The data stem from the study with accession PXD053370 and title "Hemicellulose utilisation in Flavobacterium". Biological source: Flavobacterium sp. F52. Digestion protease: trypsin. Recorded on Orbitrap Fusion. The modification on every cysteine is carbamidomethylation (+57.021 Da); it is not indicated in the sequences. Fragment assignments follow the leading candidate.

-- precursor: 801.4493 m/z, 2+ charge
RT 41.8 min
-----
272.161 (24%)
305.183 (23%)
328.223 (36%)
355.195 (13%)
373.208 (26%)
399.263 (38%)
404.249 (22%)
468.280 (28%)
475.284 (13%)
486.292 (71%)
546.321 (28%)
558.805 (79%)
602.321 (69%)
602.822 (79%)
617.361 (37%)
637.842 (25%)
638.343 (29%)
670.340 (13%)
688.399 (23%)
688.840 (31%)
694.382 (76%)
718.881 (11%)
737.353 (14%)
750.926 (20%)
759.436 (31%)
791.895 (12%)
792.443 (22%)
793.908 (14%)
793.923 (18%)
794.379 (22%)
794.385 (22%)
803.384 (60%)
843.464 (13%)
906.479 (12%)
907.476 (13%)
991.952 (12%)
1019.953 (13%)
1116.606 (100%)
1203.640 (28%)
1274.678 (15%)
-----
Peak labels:
y3	305.183
y4	404.249
y5	475.284
y6	546.321
y7	617.361
y8	688.399
y9	759.436
y10	906.479
y12	1116.606
y12(2+)	558.805
y13	1203.640
y13(2+)	602.321
y14	1274.678
y14(2+)	637.842
y15(2+)	694.382
y16(2+)	750.926
b3	328.223
b4	399.263
b5	486.292
b8	843.464
b5-18	468.280
precursor-18(2+)	792.443
int(LAS)	272.161
y13(2+) isotope	602.822
y14(2+) isotope	638.343
y10 isotope	907.476
Peptide matches: {"TLLASPIM[Oxidation]AAAAAVTGK": "99%"}
Modifications: oxidation on M8
Calculated mass: 1600.8858 Da
Error: -1.1 ppm
Intensity explained: 77%
Bonds covered: 13 of 16
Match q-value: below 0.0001
Protein match: 3-isopropylmalate dehydratase large subunit (leuC, A0AAC9CYC9)
Position in protein: 440-456